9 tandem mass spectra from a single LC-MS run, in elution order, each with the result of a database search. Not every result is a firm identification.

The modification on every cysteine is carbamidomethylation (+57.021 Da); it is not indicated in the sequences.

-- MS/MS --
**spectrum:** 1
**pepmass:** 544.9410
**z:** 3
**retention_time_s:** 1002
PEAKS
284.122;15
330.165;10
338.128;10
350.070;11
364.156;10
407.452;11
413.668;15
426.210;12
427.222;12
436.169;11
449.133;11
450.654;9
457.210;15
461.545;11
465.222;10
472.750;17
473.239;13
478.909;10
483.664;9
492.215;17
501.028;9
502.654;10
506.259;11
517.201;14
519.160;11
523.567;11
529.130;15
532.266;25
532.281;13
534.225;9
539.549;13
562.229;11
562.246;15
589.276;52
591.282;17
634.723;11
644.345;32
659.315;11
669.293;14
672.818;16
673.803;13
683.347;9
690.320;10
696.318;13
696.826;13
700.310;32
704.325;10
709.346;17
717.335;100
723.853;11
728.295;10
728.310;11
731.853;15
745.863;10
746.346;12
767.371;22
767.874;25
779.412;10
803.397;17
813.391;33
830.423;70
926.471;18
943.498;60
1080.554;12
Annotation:
  426.210 y3 +NHR
  589.276 y4 +Y
  717.335 y5 +Q
  830.423 y6 +L
  943.498 y7 +L
  1080.554 y8 +H
  731.853 y12^2
  767.371 y13^2 +A
  690.320 b7
  803.397 b8 +L
  700.310 y5-NH3
  813.391 y6-NH3
  926.471 y7-NH3
  532.266 y8-NH3^2
  673.803 y11-NH3^2
  767.874 y13^2 iso1
Proposed sequence: VAVN(-nh3)DAHLLQYNHR - 65%; alternatively something else - 35%

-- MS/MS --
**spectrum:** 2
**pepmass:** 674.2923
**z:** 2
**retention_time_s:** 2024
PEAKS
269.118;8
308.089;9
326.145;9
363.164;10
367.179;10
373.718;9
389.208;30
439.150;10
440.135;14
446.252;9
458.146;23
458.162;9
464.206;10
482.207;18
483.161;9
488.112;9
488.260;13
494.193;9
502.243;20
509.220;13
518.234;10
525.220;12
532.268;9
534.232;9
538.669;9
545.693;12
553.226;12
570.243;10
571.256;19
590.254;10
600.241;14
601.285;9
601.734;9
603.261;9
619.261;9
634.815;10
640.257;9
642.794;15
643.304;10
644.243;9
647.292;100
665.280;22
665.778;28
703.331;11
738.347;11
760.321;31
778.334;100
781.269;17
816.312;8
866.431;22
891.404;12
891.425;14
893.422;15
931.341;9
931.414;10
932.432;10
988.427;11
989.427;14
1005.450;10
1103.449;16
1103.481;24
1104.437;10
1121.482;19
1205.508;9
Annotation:
  532.268 y4
  647.292 y5 +D
  778.334 y6 +M
  891.425 y7 +L
  1005.450 y8 +N
  570.243 b6
  816.312 b8 +MD
  931.341 b9 +D
  760.321 y6-H2O
  988.427 y8-NH3
  1103.481 y9-NH3
  439.150 b5-H2O
  440.135 b5-NH3
  553.226 b6-NH3
  665.280 precursor-H2O^2
  665.778 precursor-NH3^2
Proposed sequence: GST(-h2o)DNLMDDIER - 40%; alternatively GS(-h2o)TDNLMDDIER - 30%; alternatively GSTD(-h2o)NLMDDIER - 20%
The peaks do not settle the modification site.

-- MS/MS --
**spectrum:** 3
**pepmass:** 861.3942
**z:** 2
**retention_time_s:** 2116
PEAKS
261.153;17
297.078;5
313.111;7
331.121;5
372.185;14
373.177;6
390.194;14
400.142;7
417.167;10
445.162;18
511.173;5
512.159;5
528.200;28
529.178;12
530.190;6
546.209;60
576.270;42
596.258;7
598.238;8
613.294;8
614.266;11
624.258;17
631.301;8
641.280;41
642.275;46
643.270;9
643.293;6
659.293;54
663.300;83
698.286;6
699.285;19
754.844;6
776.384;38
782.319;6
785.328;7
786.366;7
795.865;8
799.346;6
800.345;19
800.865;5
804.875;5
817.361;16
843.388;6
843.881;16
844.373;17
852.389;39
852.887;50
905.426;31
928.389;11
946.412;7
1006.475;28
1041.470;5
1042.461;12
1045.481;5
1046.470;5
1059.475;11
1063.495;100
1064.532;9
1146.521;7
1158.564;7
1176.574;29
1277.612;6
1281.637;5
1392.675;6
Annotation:
  261.153 y2 +NK
  390.194 y3 +E
  576.270 y4 +W
  663.300 y5 +S
  776.384 y6 +I
  905.426 y7 +E
  1006.475 y8 +T
  1063.495 y9 +G
  1176.574 y10 +L
  1277.612 y11 +T
  331.121 b3 +NTD
  445.162 b4 +N
  546.209 b5 +T
  659.293 b6 +L
  817.361 b8 +GT
  1059.475 b10 +EI
  1146.521 b11 +S
  372.185 y3-H2O
  1045.481 y9-H2O
  1046.470 y9-NH3
  1158.564 y10-H2O
  795.865 y14-NH3^2
  313.111 b3-H2O
  528.200 b5-H2O
  529.178 b5-NH3
  641.280 b6-H2O
  699.285 b7-NH3
  799.346 b8-H2O
  928.389 b9-H2O
  1041.470 b10-H2O
  1042.461 b10-NH3
  417.167 a4
  631.301 a6
  852.389 precursor-H2O^2
  852.887 precursor-NH3^2
Proposed sequence: NTDNTLGTEISWENK - 99%
Cleavages seen: 11 of 14; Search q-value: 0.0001

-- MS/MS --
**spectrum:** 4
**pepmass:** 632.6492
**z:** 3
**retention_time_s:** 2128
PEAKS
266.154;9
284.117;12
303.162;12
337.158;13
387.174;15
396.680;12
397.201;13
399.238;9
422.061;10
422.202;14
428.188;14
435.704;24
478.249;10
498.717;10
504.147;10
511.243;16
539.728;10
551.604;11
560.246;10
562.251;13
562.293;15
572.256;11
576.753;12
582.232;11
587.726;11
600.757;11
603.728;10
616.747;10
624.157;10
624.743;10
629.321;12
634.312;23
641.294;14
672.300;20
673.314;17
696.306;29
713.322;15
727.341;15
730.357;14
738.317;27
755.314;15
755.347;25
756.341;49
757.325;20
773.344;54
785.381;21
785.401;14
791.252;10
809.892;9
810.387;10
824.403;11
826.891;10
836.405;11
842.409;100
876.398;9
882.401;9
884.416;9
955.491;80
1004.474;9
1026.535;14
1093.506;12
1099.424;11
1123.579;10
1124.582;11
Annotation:
  672.300 y5
  785.381 y6 +I
  842.409 y7 +G
  955.491 y8 +L
  478.249 y8^2
  1026.535 y9 +A
  1123.579 y10 +P
  562.293 y10^2
  773.344 b6
  387.174 b6^2
  435.704 b7^2 +P
  824.403 y7-H2O
  511.243 b4-NH3
  641.294 b5-H2O
  755.347 b6-H2O
  1124.582 y10 iso1
Proposed sequence: (carb)-QVKEMNPALGIDCLHK - 35%; alternatively something else - 65%

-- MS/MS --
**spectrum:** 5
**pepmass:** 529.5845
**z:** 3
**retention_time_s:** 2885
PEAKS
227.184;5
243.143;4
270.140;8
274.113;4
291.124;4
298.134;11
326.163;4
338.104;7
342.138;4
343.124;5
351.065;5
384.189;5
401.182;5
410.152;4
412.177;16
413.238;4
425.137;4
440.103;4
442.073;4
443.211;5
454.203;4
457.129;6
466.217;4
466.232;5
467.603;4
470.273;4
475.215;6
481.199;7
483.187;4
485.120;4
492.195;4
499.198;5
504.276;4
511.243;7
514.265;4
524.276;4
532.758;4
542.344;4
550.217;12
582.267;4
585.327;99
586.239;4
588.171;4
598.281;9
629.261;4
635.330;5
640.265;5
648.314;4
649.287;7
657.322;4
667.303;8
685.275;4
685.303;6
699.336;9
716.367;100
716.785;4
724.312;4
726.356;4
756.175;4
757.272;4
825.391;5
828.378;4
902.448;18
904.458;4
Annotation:
  585.327 y5
  716.367 y6 +M
  902.448 y7 +W
  326.163 b3 +VPE
  511.243 b5 +AN
  598.281 b6 +S
  685.303 b7 +S
  699.336 y6-NH3
  443.211 y7-NH3^2
  667.303 b7-H2O
  274.113 internal-SW
  298.134 internal-PEA
  412.177 internal-PEAN
  586.239 internal-PEANSS
Proposed sequence: VPEANSSWMDT(-h2o)VIR - 20%; alternatively VPEANSSWMD(-h2o)TVIR - 20%; alternatively something else - 60%
The peaks do not settle the modification site.

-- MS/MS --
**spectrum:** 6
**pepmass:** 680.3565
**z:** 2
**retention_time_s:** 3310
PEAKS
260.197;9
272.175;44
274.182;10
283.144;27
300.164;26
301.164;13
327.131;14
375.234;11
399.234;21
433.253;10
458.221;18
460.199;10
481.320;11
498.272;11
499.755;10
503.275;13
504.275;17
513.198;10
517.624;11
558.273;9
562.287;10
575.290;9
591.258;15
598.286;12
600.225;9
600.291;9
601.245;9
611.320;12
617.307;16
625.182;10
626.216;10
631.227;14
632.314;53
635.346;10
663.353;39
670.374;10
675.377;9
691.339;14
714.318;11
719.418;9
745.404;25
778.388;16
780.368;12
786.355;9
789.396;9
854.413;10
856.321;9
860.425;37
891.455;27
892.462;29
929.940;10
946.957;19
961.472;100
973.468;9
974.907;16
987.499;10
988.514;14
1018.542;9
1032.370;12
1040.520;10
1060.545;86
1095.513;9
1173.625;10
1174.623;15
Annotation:
  260.197 y2 +LK
  503.275 y5 +GAD
  632.314 y6 +E
  745.404 y7 +I
  860.425 y8 +D
  961.472 y9 +T
  1060.545 y10 +V
  1173.625 y11 +L
  300.164 b2 +WL
  399.234 b3 +V
  272.175 a2
Proposed sequence: WLVTDIEGADLK - 99%
Cleavages seen: 8 of 11; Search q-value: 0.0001

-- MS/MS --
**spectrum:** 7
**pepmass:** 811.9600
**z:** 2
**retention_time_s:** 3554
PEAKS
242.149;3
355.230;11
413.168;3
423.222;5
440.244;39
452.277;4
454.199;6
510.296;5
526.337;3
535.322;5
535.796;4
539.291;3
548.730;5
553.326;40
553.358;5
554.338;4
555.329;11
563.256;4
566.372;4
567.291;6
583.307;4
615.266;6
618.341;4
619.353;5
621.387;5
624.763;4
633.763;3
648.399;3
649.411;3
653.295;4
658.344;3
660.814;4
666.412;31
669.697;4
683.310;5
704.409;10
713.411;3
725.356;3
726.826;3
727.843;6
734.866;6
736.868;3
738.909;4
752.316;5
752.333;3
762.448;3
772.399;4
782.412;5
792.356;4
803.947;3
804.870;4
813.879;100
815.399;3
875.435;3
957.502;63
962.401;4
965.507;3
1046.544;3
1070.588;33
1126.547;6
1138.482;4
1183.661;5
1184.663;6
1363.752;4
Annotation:
  957.502 y8
  1070.588 y9 +I
  535.796 y9^2
  1183.661 y10 +I
  440.244 b4
  553.326 b5 +I
  666.412 b6 +I
  423.222 b4-NH3
  535.322 b5-H2O
  648.399 b6-H2O
  355.230 internal-QLI
  452.277 internal-PQLI
  454.199 internal-PNQN
  1184.663 y10 iso1
Proposed sequence: TPQLIIPNQNPFLK - 80%; alternatively something else - 20%

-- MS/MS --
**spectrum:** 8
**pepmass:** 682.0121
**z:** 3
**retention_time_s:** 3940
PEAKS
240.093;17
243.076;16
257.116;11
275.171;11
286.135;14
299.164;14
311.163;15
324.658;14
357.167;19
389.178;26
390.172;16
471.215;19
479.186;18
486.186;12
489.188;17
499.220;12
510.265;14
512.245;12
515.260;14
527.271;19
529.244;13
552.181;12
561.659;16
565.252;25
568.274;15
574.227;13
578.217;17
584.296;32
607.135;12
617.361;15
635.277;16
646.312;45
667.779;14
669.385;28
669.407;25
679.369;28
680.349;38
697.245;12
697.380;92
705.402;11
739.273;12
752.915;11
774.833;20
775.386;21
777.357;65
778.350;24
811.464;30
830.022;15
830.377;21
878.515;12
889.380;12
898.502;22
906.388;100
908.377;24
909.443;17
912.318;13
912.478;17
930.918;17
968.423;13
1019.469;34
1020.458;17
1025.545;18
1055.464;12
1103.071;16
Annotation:
  275.171 y3 +AGK
  646.312 y6 +DQQ
  777.357 y7 +M
  389.178 y7^2
  906.388 y8 +E
  1019.469 y9 +L
  299.164 b3 +IGQ
  527.271 b5 +ID
  584.296 b6 +G
  697.380 b7 +L
  1025.545 b10 +ISQ
  679.369 b7-H2O
  680.349 b7-NH3
  669.385 a7
  286.135 internal-IDG
Proposed sequence: IGQIDGLISQLEMDQQAGK - 90%
Cleavages seen: 9 of 18; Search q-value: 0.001

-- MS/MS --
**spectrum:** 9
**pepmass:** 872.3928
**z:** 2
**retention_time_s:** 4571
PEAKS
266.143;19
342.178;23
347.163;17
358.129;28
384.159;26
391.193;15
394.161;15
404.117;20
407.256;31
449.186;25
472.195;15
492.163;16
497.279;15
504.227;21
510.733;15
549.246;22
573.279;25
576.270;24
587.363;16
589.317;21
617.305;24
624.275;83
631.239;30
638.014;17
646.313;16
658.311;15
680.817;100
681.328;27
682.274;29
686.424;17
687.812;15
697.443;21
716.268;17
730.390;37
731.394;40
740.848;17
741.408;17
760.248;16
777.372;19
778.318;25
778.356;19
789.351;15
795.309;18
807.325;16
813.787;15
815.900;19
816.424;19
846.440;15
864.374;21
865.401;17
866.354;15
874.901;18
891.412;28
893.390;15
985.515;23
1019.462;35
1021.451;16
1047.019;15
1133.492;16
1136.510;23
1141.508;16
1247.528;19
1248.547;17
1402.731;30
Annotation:
  384.159 y3 +YAM
  617.305 b5
  730.390 b6 +I
  1019.462 b8 +CE
  1133.492 b9 +N
  1247.528 b10 +N
Proposed sequence: LPCVFICENNLYAM - 85%; alternatively something else - 15%
Cleavages seen: 6 of 13; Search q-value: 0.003

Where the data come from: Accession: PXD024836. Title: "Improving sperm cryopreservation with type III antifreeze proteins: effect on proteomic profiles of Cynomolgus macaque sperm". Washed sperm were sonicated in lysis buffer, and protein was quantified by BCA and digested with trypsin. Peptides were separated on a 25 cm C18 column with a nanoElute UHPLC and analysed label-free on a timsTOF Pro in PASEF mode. Recorded for this sample: organism: Macaca fascicularis; material: sperm. The peptides result from digestion with trypsin. MS instrument: timsTOF Pro.